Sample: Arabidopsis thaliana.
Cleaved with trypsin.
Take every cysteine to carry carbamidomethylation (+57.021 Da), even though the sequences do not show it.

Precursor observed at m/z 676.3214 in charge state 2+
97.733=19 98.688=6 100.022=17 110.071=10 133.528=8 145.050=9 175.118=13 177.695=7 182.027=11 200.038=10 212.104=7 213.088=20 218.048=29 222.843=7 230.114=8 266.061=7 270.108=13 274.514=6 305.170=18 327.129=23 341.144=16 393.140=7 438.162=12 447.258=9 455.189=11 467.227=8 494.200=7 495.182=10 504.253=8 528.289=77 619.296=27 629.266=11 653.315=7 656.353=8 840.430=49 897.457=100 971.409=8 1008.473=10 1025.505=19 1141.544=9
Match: GGPDQGPSQPQQR - confident, 99%
Mods: none | Calculated monoisotopic mass: 1350.6276 Da | Mass error: +0.4 ppm | Bond coverage: 8 of 12 | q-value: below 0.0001 | Observed mass: 1350.628 Da | Order not fixed by the main ion series: P7-S8, P10-Q12
Fragment assignments: 175.12: y1, 212.10: b3, 213.09: int PD, 270.11: int GPD, 327.13: b4, 341.14: int PDQ, 438.16: b5-NH3, 455.19: b5, 494.20: b6-H2O, 495.18: b6-NH3, 504.25: y9-H2O++, 528.29: y4, 619.30: y11++, 656.35: y5, 840.43: y7, 897.46: y8, 1008.47: y9-NH3, 1025.51: y9